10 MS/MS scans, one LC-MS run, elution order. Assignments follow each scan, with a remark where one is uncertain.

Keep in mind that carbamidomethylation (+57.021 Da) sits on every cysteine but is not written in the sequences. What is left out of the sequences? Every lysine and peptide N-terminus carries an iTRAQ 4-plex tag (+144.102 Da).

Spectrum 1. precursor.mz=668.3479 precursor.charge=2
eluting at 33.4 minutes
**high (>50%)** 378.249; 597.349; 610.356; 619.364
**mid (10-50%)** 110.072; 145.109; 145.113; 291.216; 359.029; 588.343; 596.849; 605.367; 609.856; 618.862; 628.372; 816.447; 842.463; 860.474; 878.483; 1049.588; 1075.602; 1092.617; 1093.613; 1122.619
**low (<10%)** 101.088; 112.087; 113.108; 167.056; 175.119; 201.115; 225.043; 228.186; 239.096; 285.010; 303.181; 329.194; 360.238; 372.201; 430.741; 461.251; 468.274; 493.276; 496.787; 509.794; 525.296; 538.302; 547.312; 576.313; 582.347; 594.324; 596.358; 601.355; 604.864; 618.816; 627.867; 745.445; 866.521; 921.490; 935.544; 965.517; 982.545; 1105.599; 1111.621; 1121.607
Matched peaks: 378.25 -> y2, 619.36 -> prec-H3PO4++, 291.22 -> y1, 145.11 -> tag ion, 860.47 -> b6-H3PO4, 372.20 -> b3-H3PO4, 935.54 -> y6-H3PO4, 594.32 -> y4, 468.27 -> y6-H3PO4++, 360.24 -> y2-H2O, 303.18 -> b2, 866.52 -> y5, 493.28 -> y3, 430.74 -> b6-H3PO4++, 745.45 -> b5-H3PO4, 576.31 -> y4-H2O
Peptide call: GTS(ph)KTDSK [99%]
Formula: C44[13C]9H95N13[15N]3O21P
Theoretical neutral mass: 1334.6808 Da
Bond coverage: 6 of 7
Species: Mus musculus
Stretches of unproven order: G1-T2

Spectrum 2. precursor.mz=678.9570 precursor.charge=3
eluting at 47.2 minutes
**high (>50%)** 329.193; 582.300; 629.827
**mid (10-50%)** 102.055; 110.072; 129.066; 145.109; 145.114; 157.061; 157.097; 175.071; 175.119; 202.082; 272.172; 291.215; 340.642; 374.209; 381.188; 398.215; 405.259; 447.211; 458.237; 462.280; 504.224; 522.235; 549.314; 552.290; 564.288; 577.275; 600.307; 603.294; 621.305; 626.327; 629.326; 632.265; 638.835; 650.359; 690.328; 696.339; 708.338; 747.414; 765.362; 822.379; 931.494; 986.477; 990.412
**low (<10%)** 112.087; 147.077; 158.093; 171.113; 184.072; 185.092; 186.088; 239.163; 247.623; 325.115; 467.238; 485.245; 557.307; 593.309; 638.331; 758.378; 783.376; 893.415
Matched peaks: 329.19 -> y3, 582.30 -> y6-H3PO4, 822.38 -> b6, 621.31 -> b4, 175.12 -> y1, 522.24 -> b3, 690.33 -> b5-H2O, 708.34 -> b5, 157.06 -> internal SS-H2O, 202.08 -> internal SN, 398.22 -> y4-H3PO4, 157.10 -> internal PS-CO, 102.06 -> immonium E, 603.29 -> b4-H2O, 175.07 -> internal SS, 145.11 -> tag ion, 458.24 -> b3-CH4SO, 340.64 -> y6++, 504.22 -> b3-H2O, 696.34 -> y7-H3PO4, 184.07 -> internal SN-H2O, 185.09 -> internal PS, 485.25 -> y5-H3PO4, 893.42 -> b7, 758.38 -> b6-CH4SO, 158.09 -> y1-NH3, 112.09 -> immonium R-NH3, 186.09 -> internal NA, 783.38 -> y8-H3PO4, 557.31 -> b4-CH4SO, 593.31 -> a4, 147.08 -> internal SS-CO
Peptide call: M(ox)ETVSNASSSSNPSS(ph)PGR [95%]
Formula: C73[13C]3H128N24[15N]O36PS
Theoretical neutral mass: 2033.8483 Da
Bond coverage: 8 of 17
Species: Mus musculus
Stretches of unproven order: M1-T3, S8-N12, P13-S15, P16-G17

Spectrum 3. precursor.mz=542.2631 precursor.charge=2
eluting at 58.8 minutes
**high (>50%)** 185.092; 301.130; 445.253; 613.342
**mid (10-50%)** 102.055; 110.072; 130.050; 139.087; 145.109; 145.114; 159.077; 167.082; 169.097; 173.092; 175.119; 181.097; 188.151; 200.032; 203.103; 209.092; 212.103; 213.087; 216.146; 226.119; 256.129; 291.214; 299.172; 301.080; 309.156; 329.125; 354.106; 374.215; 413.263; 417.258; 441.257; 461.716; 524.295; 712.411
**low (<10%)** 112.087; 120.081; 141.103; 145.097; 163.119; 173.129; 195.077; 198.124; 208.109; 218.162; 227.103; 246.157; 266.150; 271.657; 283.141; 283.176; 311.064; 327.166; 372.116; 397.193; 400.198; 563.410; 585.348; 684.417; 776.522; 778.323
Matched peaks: 445.25 -> b3, 613.34 -> b5, 374.22 -> b2, 102.06 -> y1-H3PO4, 203.10 -> y2-H3PO4, 145.11 -> tag ion, 301.08 -> y2, 417.26 -> a3, 200.03 -> y1, 712.41 -> b6, 354.11 -> y3-H2O, 524.30 -> b4-H2O, 585.35 -> a5, 218.16 -> a1, 246.16 -> b1, 684.42 -> a6, 372.12 -> y3
Peptide call: TQAPAVATT(ph) [98%]
Formula: C40[13C]3H75N11[15N]O18P
Theoretical neutral mass: 1082.5131 Da
Bond coverage: 7 of 8
Species: Mus musculus
Stretches of unproven order: P4-A5

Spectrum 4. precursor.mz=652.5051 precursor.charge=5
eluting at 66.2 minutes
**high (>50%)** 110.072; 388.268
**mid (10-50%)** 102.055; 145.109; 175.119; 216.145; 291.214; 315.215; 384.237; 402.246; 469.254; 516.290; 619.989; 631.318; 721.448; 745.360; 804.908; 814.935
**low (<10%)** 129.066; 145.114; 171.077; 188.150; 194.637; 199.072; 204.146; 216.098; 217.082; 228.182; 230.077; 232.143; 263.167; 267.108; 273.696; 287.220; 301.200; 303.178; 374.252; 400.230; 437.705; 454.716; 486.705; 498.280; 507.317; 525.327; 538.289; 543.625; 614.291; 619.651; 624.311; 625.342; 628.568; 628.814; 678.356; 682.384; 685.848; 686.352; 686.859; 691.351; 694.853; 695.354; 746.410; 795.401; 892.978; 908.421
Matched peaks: 388.27 -> y2, 110.07 -> immonium H, 631.32 -> b5, 315.22 -> b2, 102.06 -> immonium E, 291.21 -> y1, 145.11 -> tag ion, 516.29 -> b4, 216.15 -> b1, 745.36 -> b6, 721.45 -> y5, 402.25 -> b3, 384.24 -> b3-H2O, 814.94 -> y13-H3PO4++, 525.33 -> y3, 746.41 -> y12-H3PO4++, 498.28 -> b4-H2O, 263.17 -> y3++, 267.11 -> internal HE, 230.08 -> internal ND, 287.22 -> a2, 892.98 -> y15-H3PO4++, 199.07 -> internal DT-H2O, 625.34 -> y10-H3PO4++, 374.25 -> a3, 188.15 -> a1, 614.29 -> b5-NH3, 217.08 -> internal DT, 194.64 -> y2++, 795.40 -> y12++, 507.32 -> y3-H2O, 216.10 -> internal TN
Peptide call: AVSNDNEDTNGDGVHEITSRDS(ph)PVHPK [70%]; alternatively AVSNDNEDTNGDGVHEITS(ph)RDSPVHPK [20%]; alternatively AVSNDNEDTNGDGVHEIT(ph)SRDSPVHPK [10%]
The fragments leave the site open.
Species: Mus musculus

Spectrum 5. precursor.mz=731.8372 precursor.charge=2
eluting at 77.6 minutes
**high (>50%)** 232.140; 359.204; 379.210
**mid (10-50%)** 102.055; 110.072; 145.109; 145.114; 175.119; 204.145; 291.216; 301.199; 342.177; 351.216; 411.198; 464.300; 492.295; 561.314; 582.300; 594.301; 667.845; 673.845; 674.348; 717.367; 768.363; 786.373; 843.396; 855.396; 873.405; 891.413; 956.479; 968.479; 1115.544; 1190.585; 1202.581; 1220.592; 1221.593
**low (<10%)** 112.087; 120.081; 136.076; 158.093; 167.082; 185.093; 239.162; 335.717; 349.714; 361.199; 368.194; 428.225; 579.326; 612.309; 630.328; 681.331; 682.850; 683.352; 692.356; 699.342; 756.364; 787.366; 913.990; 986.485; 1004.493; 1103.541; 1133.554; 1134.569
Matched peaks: 379.21 -> b2, 359.20 -> y3, 232.14 -> b1, 175.12 -> y1, 873.41 -> y9-H3PO4, 492.30 -> b3, 145.11 -> tag ion, 204.15 -> a1, 464.30 -> a3, 1190.59 -> b11-H3PO4, 351.22 -> a2, 561.31 -> b4-H2O, 786.37 -> y8-H3PO4, 342.18 -> y3-NH3, 612.31 -> y6-H2O, 579.33 -> b4, 986.49 -> y10-H3PO4, 1133.55 -> y11-H3PO4, 683.35 -> prec-H3PO4++ isotope, 699.34 -> y7-H3PO4, 428.23 -> y4-H2O, 112.09 -> immonium R-NH3, 120.08 -> immonium F, 185.09 -> internal PS, 158.09 -> y1-NH3, 361.20 -> b2-H2O, 1103.54 -> b10-H3PO4, 682.85 -> prec-H3PO4++, 167.08 -> internal PS-H2O
Peptide call: SFISSS(ph)PSSPSR [50%]; alternatively SFISSSPSS(ph)PSR [40%]
The fragments leave the site open.
Species: Mus musculus

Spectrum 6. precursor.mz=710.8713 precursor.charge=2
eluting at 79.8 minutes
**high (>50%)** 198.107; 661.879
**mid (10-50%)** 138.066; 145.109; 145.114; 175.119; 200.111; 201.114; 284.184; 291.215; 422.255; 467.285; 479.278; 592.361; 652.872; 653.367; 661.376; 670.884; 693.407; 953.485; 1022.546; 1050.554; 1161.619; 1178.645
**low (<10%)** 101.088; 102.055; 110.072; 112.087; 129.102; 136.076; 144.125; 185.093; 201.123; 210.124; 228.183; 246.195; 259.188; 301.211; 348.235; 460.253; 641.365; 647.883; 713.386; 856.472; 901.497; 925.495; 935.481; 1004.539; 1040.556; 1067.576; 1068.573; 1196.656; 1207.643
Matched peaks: 661.88 -> prec-H3PO4++, 291.22 -> y1, 479.28 -> y3, 1022.55 -> y8-H3PO4, 145.11 -> tag ion, 422.26 -> y2, 592.36 -> y4, 467.29 -> b3-H3PO4, 693.41 -> y5, 925.50 -> y7-H3PO4, 301.21 -> b1, 856.47 -> y6, 112.09 -> immonium R-NH3, 901.50 -> b7-H3PO4, 136.08 -> immonium Y
Peptide call: RPS(ph)YTLGMK [99%]
Formula: C54[13C]6H102N15[15N]2O18PS
Theoretical neutral mass: 1419.7189 Da
Bond coverage: 7 of 8
Species: Mus musculus
Stretches of unproven order: P2-S3

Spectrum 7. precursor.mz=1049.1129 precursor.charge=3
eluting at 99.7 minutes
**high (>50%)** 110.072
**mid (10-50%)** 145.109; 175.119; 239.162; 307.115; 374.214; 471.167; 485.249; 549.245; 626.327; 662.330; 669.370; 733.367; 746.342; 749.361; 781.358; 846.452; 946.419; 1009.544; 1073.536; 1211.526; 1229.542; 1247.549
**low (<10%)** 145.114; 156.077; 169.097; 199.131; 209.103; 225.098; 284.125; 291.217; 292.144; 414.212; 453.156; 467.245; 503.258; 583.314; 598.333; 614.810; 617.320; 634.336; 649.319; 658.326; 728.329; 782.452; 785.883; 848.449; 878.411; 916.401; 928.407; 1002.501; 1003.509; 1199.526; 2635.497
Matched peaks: 110.07 -> immonium H, 733.37 -> b6, 1229.54 -> y13-H3PO4, 485.25 -> y5-H2O, 669.37 -> b6-CH4SO, 175.12 -> y1, 662.33 -> b5, 374.21 -> y4, 946.42 -> y10-H3PO4, 549.25 -> b4, 145.11 -> tag ion, 1073.54 -> b10-H2O, 746.34 -> y8-H3PO4, 846.45 -> b7, 471.17 -> internal HSMD, 781.36 -> b14++, 503.26 -> y5, 284.13 -> internal ADP, 658.33 -> b12++, 598.33 -> b5-CH4SO, 225.10 -> internal HS, 614.81 -> b11++, 782.45 -> b7-CH4SO, 634.34 -> a5, 414.21 -> b3-CH4SO, 209.10 -> internal AH, 1002.50 -> b9-H2O, 1003.51 -> b9-H2O isotope, 169.10 -> internal PA, 649.32 -> b12-H2O++, 292.14 -> b1
Peptide call: M(ox)EGAIAISSAHSMDAADPADAES(ph)SSEGAAR [35%]; alternatively M(ox)EGAIAISSAHSMDAADPADAESSS(ph)EGAAR [30%]; alternatively M(ox)EGAIAISSAHSMDAADPADAESS(ph)SEGAAR [25%]
The fragments leave the site open.
Species: Mus musculus

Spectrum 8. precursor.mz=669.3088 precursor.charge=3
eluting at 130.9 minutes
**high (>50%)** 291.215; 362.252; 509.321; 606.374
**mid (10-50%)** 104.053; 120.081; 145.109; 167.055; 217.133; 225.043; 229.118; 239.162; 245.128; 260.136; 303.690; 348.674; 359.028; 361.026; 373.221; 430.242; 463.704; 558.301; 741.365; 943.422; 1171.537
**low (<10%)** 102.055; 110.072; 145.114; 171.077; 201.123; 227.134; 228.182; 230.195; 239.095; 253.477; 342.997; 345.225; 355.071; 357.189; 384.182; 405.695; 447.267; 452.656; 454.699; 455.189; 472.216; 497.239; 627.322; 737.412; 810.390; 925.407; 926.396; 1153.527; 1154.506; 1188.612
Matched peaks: 606.37 -> y4, 362.25 -> y2, 509.32 -> y3, 291.22 -> y1, 104.05 -> immonium M, 303.69 -> y4++, 217.13 -> internal PF-CO, 943.42 -> b8-H3PO4, 558.30 -> b4, 1171.54 -> b10-H3PO4, 430.24 -> b3, 245.13 -> internal PF, 741.37 -> b6-H3PO4, 260.14 -> b1, 120.08 -> immonium F, 373.22 -> b2, 145.11 -> tag ion, 229.12 -> internal DL, 737.41 -> y5, 201.12 -> internal DL-CO, 627.32 -> b5-H3PO4, 345.23 -> a2
Peptide call: DLGQS(ph)NSDLDMPFAK [85%]; alternatively DLGQSNS(ph)DLDMPFAK [15%]
The fragments leave the site open.
Formula: C77[13C]6H133N20[15N]2O31PS
Theoretical neutral mass: 2004.9107 Da
Bond coverage: 9 of 14
Species: Mus musculus
Stretches of unproven order: S5-D10

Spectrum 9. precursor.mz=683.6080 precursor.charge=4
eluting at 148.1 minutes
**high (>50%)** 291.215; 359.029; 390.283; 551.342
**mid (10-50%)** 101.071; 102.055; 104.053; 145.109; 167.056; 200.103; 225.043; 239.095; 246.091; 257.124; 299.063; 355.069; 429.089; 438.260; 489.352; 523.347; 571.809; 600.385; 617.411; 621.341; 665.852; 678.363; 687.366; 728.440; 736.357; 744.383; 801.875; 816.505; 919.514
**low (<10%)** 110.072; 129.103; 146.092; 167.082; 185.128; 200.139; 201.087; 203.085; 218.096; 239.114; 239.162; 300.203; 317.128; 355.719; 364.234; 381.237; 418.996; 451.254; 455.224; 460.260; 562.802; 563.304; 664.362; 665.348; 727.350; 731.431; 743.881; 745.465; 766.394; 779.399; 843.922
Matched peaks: 390.28 -> y2, 291.22 -> y1, 551.34 -> b4, 489.35 -> y3, 736.36 -> b13++, 101.07 -> immonium Q, 104.05 -> immonium M, 617.41 -> y4, 438.26 -> b3, 600.39 -> y4-NH3, 200.10 -> internal AQ, 919.51 -> b8-H3PO4, 816.51 -> y6, 728.44 -> y5-NH3, 687.37 -> b13-H3PO4++, 257.12 -> internal QQ, 102.06 -> immonium E, 523.35 -> a4, 145.11 -> tag ion, 246.09 -> internal NM, 801.88 -> b14++, 731.43 -> b6-H2O, 745.47 -> y5, 455.22 -> internal PSGVN, 201.09 -> internal AE, 727.35 -> b13-H2O++, 317.13 -> internal NMA, 381.24 -> b2, 110.07 -> immonium H, 185.13 -> internal LA, 203.09 -> internal MA, 218.10 -> internal NM-CO, 460.26 -> b8-H3PO4++
Peptide call: VHGLPTTS(ph)PSGVNMAELAQQVVK [65%]; alternatively VHGLPT(ph)TSPSGVNMAELAQQVVK [15%]; alternatively VHGLPTT(ph)SPSGVNMAELAQQVVK [15%]
The fragments leave the site open.
Species: Mus musculus

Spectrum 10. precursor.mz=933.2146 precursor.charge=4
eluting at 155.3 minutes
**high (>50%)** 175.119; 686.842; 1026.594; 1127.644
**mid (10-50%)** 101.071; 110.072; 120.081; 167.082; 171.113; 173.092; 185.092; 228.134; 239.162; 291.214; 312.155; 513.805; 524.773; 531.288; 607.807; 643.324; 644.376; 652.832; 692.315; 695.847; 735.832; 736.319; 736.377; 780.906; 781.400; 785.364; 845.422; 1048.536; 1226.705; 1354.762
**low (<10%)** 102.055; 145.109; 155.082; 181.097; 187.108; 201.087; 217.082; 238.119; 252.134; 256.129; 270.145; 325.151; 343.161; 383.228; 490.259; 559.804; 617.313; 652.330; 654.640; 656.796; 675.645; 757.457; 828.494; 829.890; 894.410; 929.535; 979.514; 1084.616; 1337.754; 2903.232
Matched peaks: 1026.59 -> y9, 175.12 -> y1, 1127.64 -> y10, 1048.54 -> b8-H3PO4, 695.85 -> b12-H3PO4++, 524.77 -> b8-H3PO4++, 736.32 -> b12-NH3++, 845.42 -> b15-H3PO4++, 185.09 -> internal PS, 101.07 -> immonium Q, 735.83 -> b12-H2O++, 1226.71 -> y11, 692.32 -> b11-H2O++, 785.36 -> b13-H2O++, 171.11 -> internal VA, 1354.76 -> y12, 531.29 -> y4, 228.13 -> internal VQ, 173.09 -> internal AT, 644.38 -> y5, 780.91 -> b14-H3PO4++, 513.81 -> y9++, 167.08 -> internal PS-H2O, 829.89 -> b14++, 187.11 -> internal SV, 238.12 -> internal PSA-H2O, 270.15 -> internal PTA, 894.41 -> b15++, 490.26 -> b7++, 102.06 -> immonium E, 652.33 -> b11-H3PO4++, 1337.75 -> y12-NH3, 656.80 -> b10-H2O++, 929.54 -> y8, 383.23 -> internal PTAL, 979.51 -> b7, 828.49 -> y7, 201.09 -> internal AE, 145.11 -> tag ion, 757.46 -> y6, 256.13 -> internal PSA, 343.16 -> internal DVQ, 217.08 -> internal SE, 252.13 -> internal PTA-H2O, 155.08 -> internal AT-H2O
Peptide call: MKGSASES(ph)PSASVAEATTTDVQVTPTALLQLDR [95%]
Formula: C148[13C]6H262N41[15N]2O59PS
Theoretical neutral mass: 3728.8423 Da
Bond coverage: 13 of 32
Species: Mus musculus
Stretches of unproven order: M1-E7, S8-A14, A16-V21, Q30-D32

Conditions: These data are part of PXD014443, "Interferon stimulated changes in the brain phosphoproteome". Origin (species): Mus musculus. Recorded for this sample: material: primary astrocytes; extract: singly phosphorylated peptides; fraction: 2. Proteolysis was carried out with trypsin. Instrument for these spectra: Q Exactive.